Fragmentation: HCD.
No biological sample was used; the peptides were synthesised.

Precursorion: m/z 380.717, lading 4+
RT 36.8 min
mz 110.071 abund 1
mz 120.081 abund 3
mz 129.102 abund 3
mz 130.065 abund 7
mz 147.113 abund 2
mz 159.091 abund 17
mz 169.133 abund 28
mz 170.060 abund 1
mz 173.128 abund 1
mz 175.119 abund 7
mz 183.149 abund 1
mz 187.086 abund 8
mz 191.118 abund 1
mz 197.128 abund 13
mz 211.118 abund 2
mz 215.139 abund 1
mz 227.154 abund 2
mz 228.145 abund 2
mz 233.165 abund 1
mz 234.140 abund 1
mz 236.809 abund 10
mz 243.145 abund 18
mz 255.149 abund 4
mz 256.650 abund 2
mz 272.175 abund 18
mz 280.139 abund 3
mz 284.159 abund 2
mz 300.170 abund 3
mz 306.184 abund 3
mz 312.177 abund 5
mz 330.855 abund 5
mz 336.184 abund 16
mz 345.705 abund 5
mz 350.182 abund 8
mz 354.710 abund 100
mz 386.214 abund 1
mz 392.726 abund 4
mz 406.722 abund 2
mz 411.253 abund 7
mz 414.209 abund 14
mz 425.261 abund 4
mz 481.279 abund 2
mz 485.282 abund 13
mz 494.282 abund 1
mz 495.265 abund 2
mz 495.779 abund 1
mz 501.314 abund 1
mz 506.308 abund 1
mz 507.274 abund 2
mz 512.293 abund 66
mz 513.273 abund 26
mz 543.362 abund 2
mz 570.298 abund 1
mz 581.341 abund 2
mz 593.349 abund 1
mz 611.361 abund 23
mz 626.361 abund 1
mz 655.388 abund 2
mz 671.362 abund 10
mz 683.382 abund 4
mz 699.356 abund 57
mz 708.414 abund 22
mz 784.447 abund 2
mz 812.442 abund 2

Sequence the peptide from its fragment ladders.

For the precursor at m/z 380.717 in charge state 4+, the neutral mass is 1518.839 Da.

y ions, from the C-terminus, starting at water plus a proton (19.018):
y1 175.119: +156.101 = R
y2 312.177: +137.058 = H
y3 425.261: +113.084 = L/I
y4 512.293: +87.032 = S
y5 611.361: +99.068 = V
y6 708.414: +97.053 = P
From the final y ion to the full peptide (MH+): 811.43 = a stretch that the mass alone does not identify

Beginning at a proton (1.007), read the b ions from the N-terminus:
b2 228.145: +227.138 = a gap that may be A + R, or L/I + N, or Q + V (this step gives no order)
b? 414.209: +186.064 = a gap that may be W, or A + D, or E + G (this step gives no order)
b? 513.273: +99.064 = V
b? 699.356: +186.083 = W
b? 812.442: +113.086 = L/I

Result: <gap 227.138><gap 186.064>VWLPVSLHR, incomplete where a mass is shown. Leu and Ile weigh the same, so both are written L.

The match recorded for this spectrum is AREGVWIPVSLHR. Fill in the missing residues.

The gap of 227.138 is AR, calculated 227.138.
The gap of 186.064 is EG, calculated 186.064.
Peptide mass: 1518.842 Da (calculated).

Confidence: 99%
Ion assignments:
* 110.071 = immonium H
* 159.091 = immonium W
* 169.133 = int PV-28
* 175.119 = y1
* 197.128 = int PV
* 211.118 = b2-17
* 228.145 = b2
* 236.809 = y6(3+)
* 256.650 = y4(2+)
* 272.175 = int WI-28
* 284.159 = int PVS
* 300.170 = int WI
* 306.184 = y5(2+)
* 312.177 = y2
* 345.705 = y6-18(2+)
* 350.182 = b6(2+)
* 354.710 = y6(2+)
* 386.214 = a4
* 406.722 = b7(2+)
* 411.253 = y7(2+)
* 414.209 = b4
* 425.261 = y3
* 485.282 = a5
* 494.282 = y4-18
* 495.265 = b5-18
* 495.779 = b9-18(2+)
* 512.293 = y4
* 513.273 = b5
* 593.349 = y5-18
* 611.361 = y5
* 671.362 = a6
* 699.356 = b6
* 708.414 = y6
* 784.447 = a7
* 812.442 = b7